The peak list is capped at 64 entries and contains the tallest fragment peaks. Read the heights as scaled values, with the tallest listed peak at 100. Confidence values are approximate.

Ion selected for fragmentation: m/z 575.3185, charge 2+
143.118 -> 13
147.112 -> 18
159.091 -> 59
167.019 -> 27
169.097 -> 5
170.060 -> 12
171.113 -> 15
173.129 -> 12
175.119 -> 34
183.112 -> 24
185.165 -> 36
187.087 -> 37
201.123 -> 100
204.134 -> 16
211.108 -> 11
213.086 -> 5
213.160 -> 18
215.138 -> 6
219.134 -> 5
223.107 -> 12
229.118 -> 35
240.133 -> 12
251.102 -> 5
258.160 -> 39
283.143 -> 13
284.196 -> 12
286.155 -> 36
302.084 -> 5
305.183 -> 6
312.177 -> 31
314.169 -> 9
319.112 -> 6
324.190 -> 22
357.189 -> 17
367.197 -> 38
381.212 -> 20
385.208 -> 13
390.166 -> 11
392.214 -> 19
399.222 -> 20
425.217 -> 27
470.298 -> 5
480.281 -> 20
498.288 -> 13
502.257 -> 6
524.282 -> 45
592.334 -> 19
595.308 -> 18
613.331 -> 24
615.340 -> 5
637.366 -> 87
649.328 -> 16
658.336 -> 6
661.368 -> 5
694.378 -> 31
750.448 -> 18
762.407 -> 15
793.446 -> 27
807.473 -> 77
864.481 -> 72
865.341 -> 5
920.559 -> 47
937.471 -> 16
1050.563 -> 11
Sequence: VWAVVDLYGK
Posterior probability: 0.99
Modifications: none
Calculated mass: 1148.6230 Da
Precursor mass error: -0.5 ppm
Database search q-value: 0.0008
Organism: Rattus norvegicus
Neutral mass: 1148.622 Da
Order taken from the database: none
Matched peaks:
* 147.112 = y1
* 159.091 = W immonium
* 204.134 = y2
* 258.160 = a2
* 286.155 = b2
* 314.169 = internal VVD
* 357.189 = b3
* 367.197 = y3
* 385.208 = internal AVVD
* 480.281 = y4
* 595.308 = y5
* 694.378 = y6
* 793.446 = y7
* 864.481 = y8
* 1050.563 = y9

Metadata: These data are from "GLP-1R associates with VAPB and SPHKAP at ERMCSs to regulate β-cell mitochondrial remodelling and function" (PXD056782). The sample under study is from Rattus norvegicus. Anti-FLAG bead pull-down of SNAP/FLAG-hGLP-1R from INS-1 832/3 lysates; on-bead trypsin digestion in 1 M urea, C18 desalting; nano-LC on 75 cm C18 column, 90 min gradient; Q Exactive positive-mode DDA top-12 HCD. Conditions of this sample: material: beta cell line (insulinoma cells); extract: anti-FLAG co-immunoprecipitate, on-bead tryptic digest. The protease here was trypsin. The spectra come from Q Exactive, and fragmentation was by HCD.